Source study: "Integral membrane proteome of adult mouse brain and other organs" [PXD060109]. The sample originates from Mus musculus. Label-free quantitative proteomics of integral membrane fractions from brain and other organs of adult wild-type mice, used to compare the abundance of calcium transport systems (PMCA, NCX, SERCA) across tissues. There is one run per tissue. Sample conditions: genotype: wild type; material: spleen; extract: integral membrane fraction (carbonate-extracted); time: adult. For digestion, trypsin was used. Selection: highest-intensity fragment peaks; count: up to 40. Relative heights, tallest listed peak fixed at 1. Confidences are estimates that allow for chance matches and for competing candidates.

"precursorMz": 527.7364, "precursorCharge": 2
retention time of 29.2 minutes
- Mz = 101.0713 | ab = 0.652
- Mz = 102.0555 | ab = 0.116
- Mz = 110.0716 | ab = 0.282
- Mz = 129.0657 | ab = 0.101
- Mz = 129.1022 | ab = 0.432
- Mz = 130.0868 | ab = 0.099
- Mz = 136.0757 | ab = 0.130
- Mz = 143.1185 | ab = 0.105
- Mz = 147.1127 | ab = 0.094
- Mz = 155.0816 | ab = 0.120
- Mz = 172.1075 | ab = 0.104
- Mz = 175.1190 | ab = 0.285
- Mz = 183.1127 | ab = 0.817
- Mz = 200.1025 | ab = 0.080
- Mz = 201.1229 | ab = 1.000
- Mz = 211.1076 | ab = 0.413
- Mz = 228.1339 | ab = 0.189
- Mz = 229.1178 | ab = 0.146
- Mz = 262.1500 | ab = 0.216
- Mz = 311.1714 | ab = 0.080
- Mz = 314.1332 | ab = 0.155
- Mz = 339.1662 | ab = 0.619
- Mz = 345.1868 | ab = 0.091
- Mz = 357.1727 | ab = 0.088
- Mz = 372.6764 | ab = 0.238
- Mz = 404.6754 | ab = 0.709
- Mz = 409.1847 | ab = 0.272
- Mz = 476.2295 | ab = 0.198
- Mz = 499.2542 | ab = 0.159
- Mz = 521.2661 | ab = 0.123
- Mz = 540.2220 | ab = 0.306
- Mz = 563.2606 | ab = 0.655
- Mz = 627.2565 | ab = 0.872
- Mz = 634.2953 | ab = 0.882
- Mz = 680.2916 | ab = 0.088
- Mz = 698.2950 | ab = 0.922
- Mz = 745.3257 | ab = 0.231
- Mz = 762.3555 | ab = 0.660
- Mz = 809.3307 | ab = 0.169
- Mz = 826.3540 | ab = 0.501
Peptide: EVQASMM(+15.99)SR
Reliability: fairly high, 90%
Close rivals: EVQASM(+15.99)MSR (very low, 5%)
Positional isomers that this scan does not fully resolve.
Modifications: oxidation on M7
Elemental formula: C40H71N13O16S2
Calculated monoisotopic mass: 1053.4583 Da
Cleavages seen: 7 of 8
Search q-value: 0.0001
Source protein: Cytoskeleton-associated protein 4 (Ckap4, Q8BMK4)
Protein positions: 275-283
Protein's organism: Mus musculus
Neutral mass: 1053.458 Da
Explained peaks, taking the likeliest candidate:
201.1229: a2
698.2950: y6
634.2953: y6-CH4SO
627.2565: y5
404.6754: y7-H2O 2+
762.3555: y7-CH4SO
563.2606: y5-CH4SO
101.0713: imm(Q)
339.1662: b3-H2O
826.3540: y7
211.1076: b2-H2O
540.2220: y4
175.1190: y1
409.1847: y3
262.1500: y2
476.2295: y4-CH4SO
228.1339: internal VQ
809.3307: y7-NH3
314.1332: y5 2+
229.1178: b2
102.0555: a1
172.1075: internal QA-CO
345.1868: y3-CH4SO
357.1727: b3
680.2916: y6-H2O
200.1025: internal QA